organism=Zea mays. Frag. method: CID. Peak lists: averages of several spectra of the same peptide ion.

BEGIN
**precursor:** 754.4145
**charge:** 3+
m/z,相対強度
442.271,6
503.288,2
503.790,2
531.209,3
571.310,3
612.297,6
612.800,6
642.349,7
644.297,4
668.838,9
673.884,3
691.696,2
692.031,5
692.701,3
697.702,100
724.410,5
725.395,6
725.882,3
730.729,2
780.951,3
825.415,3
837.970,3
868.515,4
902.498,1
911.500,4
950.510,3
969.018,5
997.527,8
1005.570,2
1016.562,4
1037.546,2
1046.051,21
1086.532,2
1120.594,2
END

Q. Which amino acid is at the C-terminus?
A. R, that is, arginine.

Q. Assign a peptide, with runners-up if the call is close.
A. AVPGDFNLTLLDHLIAEPGLR, very high

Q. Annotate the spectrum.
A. 442.271 (y(4)), 503.288 (y(9)(2+)), 503.790 (y(9)(2+)+i), 531.209 (PGDFN internal), 571.310 (y(5)), 642.349 (y(6)), 644.297 (PGDFNL internal), 673.884 (y(12)(2+)), 697.702 (y(19)(3+)), 724.410 (y(13)(2+)), 730.729 (y(20)(3+)), 780.951 (y(14)(2+)), 837.970 (y(15)(2+)), 868.515 (y(8)), 902.498 (y(16)-H2O(2+)), 911.500 (y(16)(2+)), 969.018 (y(17)(2+)), 997.527 (y(18)(2+)), 1005.570 (y(9)), 1037.546 (y(19)-NH3(2+)), 1046.051 (y(19)(2+)), 1120.594 (y(10))